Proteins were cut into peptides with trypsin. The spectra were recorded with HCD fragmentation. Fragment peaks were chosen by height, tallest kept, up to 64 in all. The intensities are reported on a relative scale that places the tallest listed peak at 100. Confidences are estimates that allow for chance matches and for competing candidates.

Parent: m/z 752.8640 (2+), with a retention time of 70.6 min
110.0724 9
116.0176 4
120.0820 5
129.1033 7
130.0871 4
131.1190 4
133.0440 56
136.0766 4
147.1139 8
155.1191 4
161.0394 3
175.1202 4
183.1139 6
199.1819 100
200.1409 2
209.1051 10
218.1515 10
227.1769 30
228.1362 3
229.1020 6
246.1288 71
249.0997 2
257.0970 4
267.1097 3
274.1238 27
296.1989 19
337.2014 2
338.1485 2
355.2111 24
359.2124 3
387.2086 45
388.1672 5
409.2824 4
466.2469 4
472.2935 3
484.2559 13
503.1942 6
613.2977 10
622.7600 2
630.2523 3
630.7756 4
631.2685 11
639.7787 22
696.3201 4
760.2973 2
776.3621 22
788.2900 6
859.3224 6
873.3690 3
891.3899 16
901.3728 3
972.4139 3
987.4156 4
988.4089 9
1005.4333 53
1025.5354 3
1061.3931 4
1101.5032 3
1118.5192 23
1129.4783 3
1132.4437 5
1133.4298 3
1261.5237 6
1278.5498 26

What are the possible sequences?
LIC(cam)INDYEQ(deam)HAK (prob. 0.99)

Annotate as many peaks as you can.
{"199.1819": "a2+", "246.1288": "internal IC(cam)-CO", "133.0440": "imm C(cam)", "1005.4333": "y8+", "387.2086": "b3+", "227.1769": "b2+", "274.1238": "internal IC(cam)", "1278.5498": "y10+", "355.2111": "y3+", "1118.5192": "y9+", "639.7787": "y10++", "776.3621": "y6+", "891.3899": "y7+", "484.2559": "y4+", "631.2685": "y10-NH3++", "613.2977": "y5+", "218.1515": "y2+", "209.1051": "internal HA", "110.0724": "imm H", "988.4089": "y8-NH3+", "147.1139": "y1+", "129.1033": "y1-H2O+", "503.1942": "internal C(cam)IND", "1261.5237": "y10-NH3+", "388.1672": "internal C(cam)IN", "130.0871": "y1-NH3+", "136.0766": "imm Y", "630.7756": "y10-H2O++", "696.3201": "y11++", "987.4156": "y8-H2O+", "466.2469": "y4-H2O+", "267.1097": "internal Q(deam)H", "228.1362": "internal IN", "359.2124": "a3+", "337.2014": "y3-H2O+", "200.1409": "y2-H2O+", "338.1485": "internal Q(deam)HA"}

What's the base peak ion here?
The ion a2+ gives the peak at m/z 199.1819; it corresponds to the first 2 residues (LI), charge 1+, minus CO.